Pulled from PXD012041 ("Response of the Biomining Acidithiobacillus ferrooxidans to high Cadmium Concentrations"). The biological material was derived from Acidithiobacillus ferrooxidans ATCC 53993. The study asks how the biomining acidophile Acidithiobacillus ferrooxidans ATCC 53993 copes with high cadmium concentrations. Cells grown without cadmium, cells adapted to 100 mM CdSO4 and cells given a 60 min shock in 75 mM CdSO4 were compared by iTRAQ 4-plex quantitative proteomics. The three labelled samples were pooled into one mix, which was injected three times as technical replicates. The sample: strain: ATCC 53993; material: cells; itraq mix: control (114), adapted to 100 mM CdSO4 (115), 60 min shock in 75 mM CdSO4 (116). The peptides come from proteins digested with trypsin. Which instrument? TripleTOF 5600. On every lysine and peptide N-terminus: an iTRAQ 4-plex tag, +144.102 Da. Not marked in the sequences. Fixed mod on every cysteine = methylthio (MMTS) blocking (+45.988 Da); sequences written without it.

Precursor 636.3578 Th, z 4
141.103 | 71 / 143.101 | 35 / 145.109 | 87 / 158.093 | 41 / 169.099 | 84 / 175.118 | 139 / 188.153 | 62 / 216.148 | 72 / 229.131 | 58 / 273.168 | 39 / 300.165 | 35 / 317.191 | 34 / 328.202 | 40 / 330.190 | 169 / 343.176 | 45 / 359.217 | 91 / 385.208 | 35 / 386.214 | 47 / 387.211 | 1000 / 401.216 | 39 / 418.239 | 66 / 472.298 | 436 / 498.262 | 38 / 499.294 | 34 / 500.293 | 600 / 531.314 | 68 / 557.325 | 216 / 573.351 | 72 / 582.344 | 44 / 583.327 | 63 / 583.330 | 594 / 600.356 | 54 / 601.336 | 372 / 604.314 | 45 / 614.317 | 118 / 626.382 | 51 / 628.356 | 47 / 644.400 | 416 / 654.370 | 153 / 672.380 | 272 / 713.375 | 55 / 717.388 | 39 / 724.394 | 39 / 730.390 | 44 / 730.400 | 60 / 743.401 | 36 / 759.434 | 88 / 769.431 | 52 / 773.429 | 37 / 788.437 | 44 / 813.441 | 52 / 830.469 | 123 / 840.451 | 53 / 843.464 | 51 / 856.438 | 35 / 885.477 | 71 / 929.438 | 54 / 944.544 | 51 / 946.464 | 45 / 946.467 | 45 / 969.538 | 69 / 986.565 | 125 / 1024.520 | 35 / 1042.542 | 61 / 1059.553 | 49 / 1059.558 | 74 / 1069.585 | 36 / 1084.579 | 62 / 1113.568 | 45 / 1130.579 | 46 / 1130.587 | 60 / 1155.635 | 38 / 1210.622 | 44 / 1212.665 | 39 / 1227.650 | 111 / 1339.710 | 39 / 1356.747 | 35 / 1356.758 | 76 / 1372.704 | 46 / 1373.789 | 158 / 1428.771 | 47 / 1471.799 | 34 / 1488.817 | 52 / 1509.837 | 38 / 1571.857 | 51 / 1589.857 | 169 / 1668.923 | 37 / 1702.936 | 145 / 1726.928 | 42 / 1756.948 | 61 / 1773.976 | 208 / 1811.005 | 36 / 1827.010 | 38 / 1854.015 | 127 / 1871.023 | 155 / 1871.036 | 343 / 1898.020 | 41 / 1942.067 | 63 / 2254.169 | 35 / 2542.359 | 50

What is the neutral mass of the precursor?
Applying (m/z − 1.00728) × 4 yields 2541.402 Da.

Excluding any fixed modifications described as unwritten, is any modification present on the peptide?
No modifications to list.

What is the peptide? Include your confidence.
AGGGLTAPALTDKDRADIITAAR
ID confidence: high

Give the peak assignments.
b4 387.21 | b5 500.29 | b6-H2O 583.33 | a5 472.30 | y6 644.40 | b6 601.34 | y16 1871.04 | b7 672.38 | y15 1773.98 | y13 1589.86 | b3 330.19 | y11 1373.79 | b7-H2O 654.37 | y14 1702.94 | y1 175.12 | y16-NH3 1854.02 | y9 986.57 | y8 830.47 | a4 359.22 | y7 759.43 | cleaved tag 145.11 | y11-NH3 1356.76 | b1 216.15 | y9-NH3 969.54 | y5 531.31 | y4 418.24 | y17 1942.07 | a1 188.15 | y10-NH3 1084.58 | y15-NH3 1756.95 | y2-NH3 229.13 | b9 840.45 | y8-NH3 813.44 | y12 1488.82 | b8 769.43 | y13-H2O 1571.86 | y14-NH3 2+ 843.46 | y1-NH3 158.09 | y4-NH3 401.22 | b2 273.17 | y22-NH3 2+ 1155.64 | y19-H2O 2+ 1069.59 | y3-NH3 300.17 | y12-NH3 1471.80 | y3 317.19